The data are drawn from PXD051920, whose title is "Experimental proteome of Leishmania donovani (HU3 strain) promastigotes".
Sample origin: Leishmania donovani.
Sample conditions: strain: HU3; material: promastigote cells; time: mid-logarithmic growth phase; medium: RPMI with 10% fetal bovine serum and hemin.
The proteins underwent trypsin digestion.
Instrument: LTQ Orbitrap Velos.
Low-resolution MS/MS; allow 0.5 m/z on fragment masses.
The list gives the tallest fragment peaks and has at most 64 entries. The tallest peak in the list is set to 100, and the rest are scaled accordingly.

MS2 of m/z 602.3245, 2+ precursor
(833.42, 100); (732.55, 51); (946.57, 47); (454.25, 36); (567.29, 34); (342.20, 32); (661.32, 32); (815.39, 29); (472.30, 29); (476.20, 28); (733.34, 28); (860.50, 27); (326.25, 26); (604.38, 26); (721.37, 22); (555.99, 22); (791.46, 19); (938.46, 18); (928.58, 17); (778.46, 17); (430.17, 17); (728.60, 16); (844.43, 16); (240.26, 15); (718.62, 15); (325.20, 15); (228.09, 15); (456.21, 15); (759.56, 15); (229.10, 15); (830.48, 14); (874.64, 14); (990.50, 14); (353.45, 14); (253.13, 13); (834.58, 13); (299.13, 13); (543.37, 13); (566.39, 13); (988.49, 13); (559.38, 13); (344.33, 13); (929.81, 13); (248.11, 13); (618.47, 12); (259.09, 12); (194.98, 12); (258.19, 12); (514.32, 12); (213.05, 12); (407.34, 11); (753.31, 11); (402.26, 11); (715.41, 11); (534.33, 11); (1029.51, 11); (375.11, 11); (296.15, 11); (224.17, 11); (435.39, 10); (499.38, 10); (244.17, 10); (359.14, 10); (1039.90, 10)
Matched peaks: y3 at 375.11, y4 at 476.20, y5 at 604.38, y6 at 732.55, y7 at 833.42, y8 at 946.57, b3 at 258.19, b5 at 472.30, b7 at 728.60, b10 at 1029.51, y6-NH3 at 715.41, y8-H2O at 928.58, b3-H2O at 240.26, b5-H2O at 454.25, y7 13C at 834.58
Rank 1: SAVLTQQTAER
Conf.: confident
Modifications: none; Molecular formula: C49H86N16O19; Calculated mass: 1202.6255 Da; Precursor mass error: +7.4 ppm; Intensity explained: 35%; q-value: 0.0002; Observed mass: 1202.634 Da; Order not shown by the fragments: S1-V3, A9-E10